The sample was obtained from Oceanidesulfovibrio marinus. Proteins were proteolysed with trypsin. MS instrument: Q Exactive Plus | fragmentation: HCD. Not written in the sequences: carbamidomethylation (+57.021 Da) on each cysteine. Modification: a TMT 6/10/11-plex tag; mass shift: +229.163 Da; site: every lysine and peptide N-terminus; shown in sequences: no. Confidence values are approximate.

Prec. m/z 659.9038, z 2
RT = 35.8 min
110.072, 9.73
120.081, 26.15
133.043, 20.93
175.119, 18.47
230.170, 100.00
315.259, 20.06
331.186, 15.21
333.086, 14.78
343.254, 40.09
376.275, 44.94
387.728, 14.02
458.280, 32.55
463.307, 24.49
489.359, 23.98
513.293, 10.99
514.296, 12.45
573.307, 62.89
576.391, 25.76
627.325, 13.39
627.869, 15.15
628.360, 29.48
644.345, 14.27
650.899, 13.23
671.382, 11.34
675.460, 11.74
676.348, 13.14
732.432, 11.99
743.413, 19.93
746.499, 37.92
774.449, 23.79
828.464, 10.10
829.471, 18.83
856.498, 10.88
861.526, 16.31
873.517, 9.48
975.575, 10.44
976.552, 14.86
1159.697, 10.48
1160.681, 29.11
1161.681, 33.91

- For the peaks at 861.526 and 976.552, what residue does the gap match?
  The residue matching the gap of 115.026 is aspartate (D), residue mass 115.027.

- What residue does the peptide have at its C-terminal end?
  Lysine, symbol K.

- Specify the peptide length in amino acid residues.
  8 residues long.

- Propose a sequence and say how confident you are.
  * LDDAVLSK, probability 0.99

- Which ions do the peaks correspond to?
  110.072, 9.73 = unknown
120.081, 26.15 = unknown
133.043, 20.93 = unknown
175.119, 18.47 = unknown
230.170, 100.00 = tag ion
315.259, 20.06 = a1
331.186, 15.21 = unknown
333.086, 14.78 = unknown
343.254, 40.09 = b1
376.275, 44.94 = y1
387.728, 14.02 = unknown
458.280, 32.55 = b2
463.307, 24.49 = y2
489.359, 23.98 = unknown
513.293, 10.99 = unknown
514.296, 12.45 = unknown
573.307, 62.89 = b3
576.391, 25.76 = y3
627.325, 13.39 = unknown
627.869, 15.15 = unknown
628.360, 29.48 = unknown
644.345, 14.27 = b4
650.899, 13.23 = parent-H2O++
671.382, 11.34 = unknown
675.460, 11.74 = y4
676.348, 13.14 = unknown
732.432, 11.99 = unknown
743.413, 19.93 = b5
746.499, 37.92 = y5
774.449, 23.79 = unknown
828.464, 10.10 = unknown
829.471, 18.83 = unknown
856.498, 10.88 = b6
861.526, 16.31 = y6
873.517, 9.48 = unknown
975.575, 10.44 = unknown
976.552, 14.86 = y7
1159.697, 10.48 = unknown
1160.681, 29.11 = unknown
1161.681, 33.91 = unknown

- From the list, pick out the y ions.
  y1, y2, y3, y4, y5, y6 and y7.

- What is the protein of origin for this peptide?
  C-terminal binding protein (DQK91_15295, A0A6P1ZD28), residues 59 to 66.

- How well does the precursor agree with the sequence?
  Against the calculated m/z of 659.9028, the error is +1.6 ppm.

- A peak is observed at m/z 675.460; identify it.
  m/z 675.460, ion y4, the last 4 residues (VLSK), charge 1+.